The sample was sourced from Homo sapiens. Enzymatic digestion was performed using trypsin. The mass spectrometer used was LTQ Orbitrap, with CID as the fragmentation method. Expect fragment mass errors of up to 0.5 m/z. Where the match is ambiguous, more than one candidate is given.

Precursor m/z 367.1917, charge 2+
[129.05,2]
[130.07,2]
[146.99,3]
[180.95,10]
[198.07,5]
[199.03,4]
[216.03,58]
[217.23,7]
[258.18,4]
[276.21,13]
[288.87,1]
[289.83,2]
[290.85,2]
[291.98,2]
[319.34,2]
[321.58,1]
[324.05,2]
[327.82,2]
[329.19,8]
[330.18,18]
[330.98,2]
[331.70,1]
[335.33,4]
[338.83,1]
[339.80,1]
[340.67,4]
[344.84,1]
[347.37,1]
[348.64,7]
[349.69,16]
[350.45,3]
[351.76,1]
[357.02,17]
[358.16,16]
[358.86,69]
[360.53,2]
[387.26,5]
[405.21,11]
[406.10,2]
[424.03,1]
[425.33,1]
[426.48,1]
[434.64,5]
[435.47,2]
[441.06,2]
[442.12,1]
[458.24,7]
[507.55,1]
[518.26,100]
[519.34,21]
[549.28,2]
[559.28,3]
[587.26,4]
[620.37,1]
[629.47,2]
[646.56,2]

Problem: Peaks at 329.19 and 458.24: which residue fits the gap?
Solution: Between the peaks lies a gap of 129.05, matching glutamate (E), for which the residue mass is 129.04.

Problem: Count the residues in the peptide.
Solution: Residue count: 7.

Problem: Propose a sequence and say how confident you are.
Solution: GSALEEK
Chance of being right: 0.98
Alternatives: none

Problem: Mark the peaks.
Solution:
- 146.99: y1
- 276.21: y2
- 405.21: y3
- 518.26: y4
- 216.03: b3
- 329.19: b4
- 458.24: b5
- 587.26: b6
- 129.05: y1-H2O
- 258.18: y2-H2O
- 387.26: y3-H2O
- 198.07: b3-H2O
- 559.28: a6
- 406.10: y3 iso1
- 519.34: y4 iso1

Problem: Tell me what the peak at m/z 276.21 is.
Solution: m/z 276.21 is due to y2, that is, the last 2 residues (EK), charge 1+.

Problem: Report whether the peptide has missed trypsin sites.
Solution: It has none.

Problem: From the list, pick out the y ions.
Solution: y1, y2, y3 and y4.

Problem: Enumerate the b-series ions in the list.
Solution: b3, b4, b5 and b6.